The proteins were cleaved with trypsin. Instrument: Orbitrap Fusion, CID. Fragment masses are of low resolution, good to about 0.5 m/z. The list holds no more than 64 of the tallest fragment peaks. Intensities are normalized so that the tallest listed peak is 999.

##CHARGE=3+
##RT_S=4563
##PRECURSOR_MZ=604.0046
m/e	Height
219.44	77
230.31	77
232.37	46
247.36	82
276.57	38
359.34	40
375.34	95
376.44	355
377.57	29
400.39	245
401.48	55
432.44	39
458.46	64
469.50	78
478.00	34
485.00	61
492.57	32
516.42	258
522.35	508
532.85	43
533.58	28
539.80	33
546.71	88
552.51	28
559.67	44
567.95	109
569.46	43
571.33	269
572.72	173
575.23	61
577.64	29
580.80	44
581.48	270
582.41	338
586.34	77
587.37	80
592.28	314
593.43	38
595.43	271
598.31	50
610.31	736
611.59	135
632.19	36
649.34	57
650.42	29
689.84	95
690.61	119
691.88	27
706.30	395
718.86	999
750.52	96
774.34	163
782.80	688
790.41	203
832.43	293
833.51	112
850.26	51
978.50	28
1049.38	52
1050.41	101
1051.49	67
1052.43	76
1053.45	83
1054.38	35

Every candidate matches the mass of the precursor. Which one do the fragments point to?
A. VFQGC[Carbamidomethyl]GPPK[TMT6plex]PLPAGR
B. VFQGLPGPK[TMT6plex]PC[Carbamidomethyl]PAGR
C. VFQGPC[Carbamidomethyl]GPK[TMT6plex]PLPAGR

Pick A, VFQGC[Carbamidomethyl]GPPK[TMT6plex]PLPAGR.

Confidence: 0.99
Annotation:
| m/z | ion |
|---|---|
| 232.37 | y2 |
| 247.36 | b2 |
| 375.34 | b3 |
| 400.39 | y4 |
| 401.48 | y4 isotope |
| 432.44 | b4 |
| 522.35 | y13+++ |
| 532.85 | y8++ |
| 571.33 | y14+++ |
| 575.23 | b5-NH3 |
| 581.48 | y9++ |
| 592.28 | b5 |
| 610.31 | y6 or y10++ |
| 689.84 | y11++ |
| 706.30 | b11++ |
| 718.86 | y12++ |
| 782.80 | y13++ |
| 790.41 | b13++ |